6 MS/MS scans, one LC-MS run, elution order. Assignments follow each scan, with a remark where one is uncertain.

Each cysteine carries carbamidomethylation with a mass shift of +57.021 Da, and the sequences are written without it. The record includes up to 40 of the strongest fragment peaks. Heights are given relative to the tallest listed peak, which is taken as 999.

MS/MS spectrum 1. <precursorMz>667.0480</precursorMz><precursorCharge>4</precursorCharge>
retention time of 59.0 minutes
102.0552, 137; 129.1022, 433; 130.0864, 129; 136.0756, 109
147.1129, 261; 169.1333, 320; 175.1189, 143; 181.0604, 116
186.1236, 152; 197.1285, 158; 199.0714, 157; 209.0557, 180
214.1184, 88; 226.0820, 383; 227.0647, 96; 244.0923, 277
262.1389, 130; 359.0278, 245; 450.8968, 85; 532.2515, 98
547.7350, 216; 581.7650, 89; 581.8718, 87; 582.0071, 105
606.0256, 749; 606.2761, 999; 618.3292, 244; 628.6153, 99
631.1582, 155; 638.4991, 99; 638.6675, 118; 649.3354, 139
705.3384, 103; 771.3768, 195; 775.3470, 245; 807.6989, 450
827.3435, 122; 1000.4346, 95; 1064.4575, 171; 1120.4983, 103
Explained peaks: 147.1129 (y(1)+) | 262.1389 (y(2)+) | 618.3292 (y(10)++) | 450.8968 (y(11)+++) | 532.2515 (y(13)+++) | 628.6153 (y(16)+++) | 1064.4575 (y(18)++) | 775.3470 (y(20)+++) | 581.7650 (y(20)++++) | 807.6989 (y(21)+++) | 606.0256 (y(21)++++) | 244.0923 (b(2)+) | 1120.4983 (b(20)++) | 129.1022 (y(1)-H2O+) | 130.0864 (y(1)-NH3+) | 226.0820 (b(2)-H2O+) | 227.0647 (b(2)-NH3+) | 102.0552 (a(1)+) | 136.0756 (Imm-Y) | 606.2761 (y(21)++++ iso1)
ID: ENPPVEDSSDEDDKRNQGNLYDK with an M+1 precursor (90%)
Species: Homo sapiens
Residues whose order the peaks leave open: E1-N2, P4-V5, E6-D7, S8-D10, E11-D12, K14-L20

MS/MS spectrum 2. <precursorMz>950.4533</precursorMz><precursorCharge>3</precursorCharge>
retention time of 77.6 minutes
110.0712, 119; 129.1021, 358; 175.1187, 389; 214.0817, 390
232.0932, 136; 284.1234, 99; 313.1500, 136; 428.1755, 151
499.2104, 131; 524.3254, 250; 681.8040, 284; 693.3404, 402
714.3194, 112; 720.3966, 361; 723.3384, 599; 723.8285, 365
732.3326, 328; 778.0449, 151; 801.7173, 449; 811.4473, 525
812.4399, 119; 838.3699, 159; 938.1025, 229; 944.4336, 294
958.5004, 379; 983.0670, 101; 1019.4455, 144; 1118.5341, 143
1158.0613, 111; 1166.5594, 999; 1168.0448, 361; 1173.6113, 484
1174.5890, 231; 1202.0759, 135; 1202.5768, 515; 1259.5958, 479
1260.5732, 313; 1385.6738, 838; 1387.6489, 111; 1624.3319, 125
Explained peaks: 175.1187 (y(1)+) | 524.3254 (y(4)+) | 811.4473 (y(7)+) | 958.5004 (y(8)+) | 1173.6113 (y(10)+) | 1385.6738 (y(12)+) | 693.3404 (y(12)++) | 1166.5594 (y(20)++) | 1202.0759 (y(21)++) | 1259.5958 (y(22)++) | 232.0932 (b(3)+) | 681.8040 (b(13)++) | 732.3326 (b(14)++) | 838.3699 (b(16)++) | 1019.4455 (b(19)++) | 1158.0613 (y(20)-NH3++) | 1387.6489 (y(25)-NH3++) | 214.0817 (b(3)-H2O+) | 313.1500 (b(4)-H2O+) | 428.1755 (b(5)-H2O+) | 499.2104 (b(6)-H2O+) | 723.3384 (b(14)-H2O++) | 723.8285 (b(14)-NH3++) | 944.4336 (precursor-NH3+++) | 284.1234 (int. DAP) | 110.0712 (Imm-H) | 1202.5768 (y(21)++ iso1)
ID: GSSVDAPPRPCHTTPDSQFGTEHVLR with an M+1 precursor (90%)
Species: Homo sapiens
Residues whose order the peaks leave open: G1-S3, P7-T13, P15-D16, S17-Q18, G20-E22, H23-L25

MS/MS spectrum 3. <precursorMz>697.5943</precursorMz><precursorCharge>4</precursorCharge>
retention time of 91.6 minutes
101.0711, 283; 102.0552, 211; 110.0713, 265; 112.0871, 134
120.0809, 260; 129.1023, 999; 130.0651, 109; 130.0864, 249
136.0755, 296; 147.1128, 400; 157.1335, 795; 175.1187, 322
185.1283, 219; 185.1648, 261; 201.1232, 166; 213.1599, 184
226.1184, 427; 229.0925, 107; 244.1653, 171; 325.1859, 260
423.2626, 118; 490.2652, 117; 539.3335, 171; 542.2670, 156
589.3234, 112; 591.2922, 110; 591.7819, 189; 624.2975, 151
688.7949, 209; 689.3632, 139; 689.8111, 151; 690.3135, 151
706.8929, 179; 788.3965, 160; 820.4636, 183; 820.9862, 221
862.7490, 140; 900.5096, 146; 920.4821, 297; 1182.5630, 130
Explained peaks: 147.1128 (y(1)+) | 591.2922 (y(9)++) | 185.1283 (b(2)+) | 920.4821 (b(8)+) | 129.1023 (y(1)-H2O+) | 130.0864 (y(1)-NH3+) | 157.1335 (a(2)+) | 101.0711 (Imm-Q) | 102.0552 (Imm-E) | 110.0713 (Imm-H)
ID: AIQDHLLEVEQSKDQMEKEM[Oxidation]LEK (35%); AIQDHLLEVEQSKDQM[Oxidation]EKEMLEK (25%)
Same sequence; the site is what is uncertain.

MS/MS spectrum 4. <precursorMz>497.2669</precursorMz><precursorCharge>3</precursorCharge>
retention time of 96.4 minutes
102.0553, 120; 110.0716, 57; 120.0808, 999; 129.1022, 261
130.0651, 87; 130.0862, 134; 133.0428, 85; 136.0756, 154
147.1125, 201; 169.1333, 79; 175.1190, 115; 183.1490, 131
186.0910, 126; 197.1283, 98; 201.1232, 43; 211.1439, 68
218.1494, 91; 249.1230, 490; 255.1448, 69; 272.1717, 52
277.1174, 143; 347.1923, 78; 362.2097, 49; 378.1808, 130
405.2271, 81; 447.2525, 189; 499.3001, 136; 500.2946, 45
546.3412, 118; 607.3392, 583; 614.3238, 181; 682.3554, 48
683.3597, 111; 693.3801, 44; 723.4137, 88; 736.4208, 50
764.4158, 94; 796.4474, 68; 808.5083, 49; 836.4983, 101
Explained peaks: 147.1125 (y(1)+) | 218.1494 (y(2)+) | 378.1808 (y(3)+) | 607.3392 (y(11)++) | 405.2271 (y(11)+++) | 277.1174 (b(2)+) | 129.1022 (y(1)-H2O+) | 130.0862 (y(1)-NH3+) | 201.1232 (y(2)-NH3+) | 249.1230 (a(2)+) | 169.1333 (int. PV-CO) | 197.1283 (int. PV) | 102.0553 (Imm-E) | 120.0808 (Imm-F) | 133.0428 (Imm-C(cam))
ID: FEPVRGLEAICAK (90%)
Species: Homo sapiens
Residues whose order the peaks leave open: F1-E2, P3-I10
Apparently also in the isolation window: RLLYM[Oxidation]AIDGVAPR (3+), giving 175.1190 (y(1)+) | 272.1717 (y(2)+) | 499.3001 (y(5)+) | 546.3412 (b(4)+) | 614.3238 (y(6)+) | 764.4158 (b(6)+)

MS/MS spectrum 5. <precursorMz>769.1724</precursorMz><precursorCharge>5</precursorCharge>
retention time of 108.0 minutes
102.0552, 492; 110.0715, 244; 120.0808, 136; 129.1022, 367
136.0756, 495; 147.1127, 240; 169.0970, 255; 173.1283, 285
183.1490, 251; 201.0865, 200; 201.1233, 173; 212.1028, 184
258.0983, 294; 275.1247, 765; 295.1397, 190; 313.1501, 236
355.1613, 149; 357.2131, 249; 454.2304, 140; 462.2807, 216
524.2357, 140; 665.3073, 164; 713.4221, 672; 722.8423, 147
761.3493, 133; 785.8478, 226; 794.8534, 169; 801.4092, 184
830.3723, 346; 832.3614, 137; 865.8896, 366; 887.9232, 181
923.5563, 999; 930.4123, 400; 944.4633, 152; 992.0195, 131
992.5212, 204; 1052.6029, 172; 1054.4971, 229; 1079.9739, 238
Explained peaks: 147.1127 (y(1)+) | 713.4221 (y(6)+) | 357.2131 (y(6)++) | 923.5563 (y(8)+) | 462.2807 (y(8)++) | 1052.6029 (y(9)+) | 992.0195 (y(18)++) | 275.1247 (b(2)+) | 665.3073 (b(12)++) | 794.8534 (b(15)++) | 830.3723 (b(16)++) | 865.8896 (b(17)++) | 930.4123 (b(18)++) | 1079.9739 (b(21)++) | 129.1022 (y(1)-H2O+) | 785.8478 (b(15)-H2O++) | 169.0970 (int. PA) | 201.0865 (int. AE) | 212.1028 (int. PN) | 295.1397 (int. PNT-H2O) | 313.1501 (int. PNT) | 355.1613 (int. PQE) | 454.2304 (int. PQEV) | 102.0552 (Imm-E) | 110.0715 (Imm-H) | 136.0756 (Imm-Y) | 992.5212 (y(18)++ iso1)
ID: HHPSNKEEEGLAN[Deamidated]GSAAEPAMPNTYGVEPLPQEVLK (85%)
Species: Homo sapiens
Residues whose order the peaks leave open: P3-A12, N13-S15, P19-M21, P22-V27, P29-L30, P31-L35

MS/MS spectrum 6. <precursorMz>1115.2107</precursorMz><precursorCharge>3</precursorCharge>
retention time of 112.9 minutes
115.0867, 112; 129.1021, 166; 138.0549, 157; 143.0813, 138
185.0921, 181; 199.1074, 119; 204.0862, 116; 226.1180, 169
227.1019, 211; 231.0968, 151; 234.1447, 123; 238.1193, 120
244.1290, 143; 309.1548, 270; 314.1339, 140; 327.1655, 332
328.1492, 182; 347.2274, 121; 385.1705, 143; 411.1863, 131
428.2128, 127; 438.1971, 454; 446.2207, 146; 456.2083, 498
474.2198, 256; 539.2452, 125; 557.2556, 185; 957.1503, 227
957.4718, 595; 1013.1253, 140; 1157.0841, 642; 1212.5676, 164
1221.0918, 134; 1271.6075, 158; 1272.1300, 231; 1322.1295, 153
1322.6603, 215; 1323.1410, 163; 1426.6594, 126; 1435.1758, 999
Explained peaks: 234.1447 (y(2)+) | 347.2274 (y(3)+) | 1157.0841 (y(21)++) | 1272.1300 (y(23)++) | 1322.6603 (y(24)++) | 143.0813 (b(2)+) | 244.1290 (b(3)+) | 474.2198 (b(5)+) | 129.1021 (y(1)-H2O+) | 957.4718 (y(17)-NH3++) | 226.1180 (b(3)-H2O+) | 327.1655 (b(4)-H2O+) | 456.2083 (b(5)-H2O+) | 115.0867 (a(2)+) | 328.1492 (int. TEP)
ID: AATTEPETTQ[Deamidated]PEGVVVNGREEEQTAEEILSK (60%); AATTEPETTQPEGVVVNGREEEQTAEEILSK with an M+1 precursor (25%)
A deamidated peptide is hard to tell from a heavier isotope of the unmodified one.
Species: Homo sapiens

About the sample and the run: Taxon: Homo sapiens. Sample details: strain: primary erythroid progenitor (CFU-E) cells; material: whole cell lysate; clinical group: healthy donor; treatment: unstimulated, growth factor deprived; method: label-free LC-MS/MS, Q Exactive. Proteolytic enzyme: trypsin. The technique used to fragment the peptides was HCD.